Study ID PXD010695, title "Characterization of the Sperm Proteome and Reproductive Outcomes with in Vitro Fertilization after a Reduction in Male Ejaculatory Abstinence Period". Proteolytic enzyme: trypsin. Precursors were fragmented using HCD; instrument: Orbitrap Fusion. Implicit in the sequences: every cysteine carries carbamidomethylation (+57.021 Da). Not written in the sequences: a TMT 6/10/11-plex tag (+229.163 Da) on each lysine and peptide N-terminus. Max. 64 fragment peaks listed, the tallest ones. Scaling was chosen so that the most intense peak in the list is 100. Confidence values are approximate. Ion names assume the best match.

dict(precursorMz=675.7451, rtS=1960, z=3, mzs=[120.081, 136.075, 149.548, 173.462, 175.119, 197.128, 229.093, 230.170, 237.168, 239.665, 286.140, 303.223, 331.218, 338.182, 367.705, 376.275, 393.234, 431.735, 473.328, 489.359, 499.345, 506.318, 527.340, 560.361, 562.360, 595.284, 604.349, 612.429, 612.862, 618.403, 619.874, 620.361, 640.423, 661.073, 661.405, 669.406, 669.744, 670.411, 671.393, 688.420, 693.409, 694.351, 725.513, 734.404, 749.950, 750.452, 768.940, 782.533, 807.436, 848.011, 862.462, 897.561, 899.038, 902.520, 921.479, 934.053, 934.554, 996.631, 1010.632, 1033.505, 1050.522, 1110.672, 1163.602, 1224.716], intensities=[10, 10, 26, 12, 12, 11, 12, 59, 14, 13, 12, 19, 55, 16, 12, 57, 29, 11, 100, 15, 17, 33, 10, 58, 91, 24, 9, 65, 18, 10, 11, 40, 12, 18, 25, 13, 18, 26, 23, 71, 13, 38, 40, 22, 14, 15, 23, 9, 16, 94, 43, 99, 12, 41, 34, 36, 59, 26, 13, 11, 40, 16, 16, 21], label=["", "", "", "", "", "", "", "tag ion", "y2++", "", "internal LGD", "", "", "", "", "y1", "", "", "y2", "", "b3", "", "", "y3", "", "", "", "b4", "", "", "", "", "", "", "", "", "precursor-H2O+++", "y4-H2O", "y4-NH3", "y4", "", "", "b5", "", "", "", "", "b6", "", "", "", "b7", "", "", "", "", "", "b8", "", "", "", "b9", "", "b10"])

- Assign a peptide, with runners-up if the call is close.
  VLGILGDVNNIQSPK (almost certain, 99%)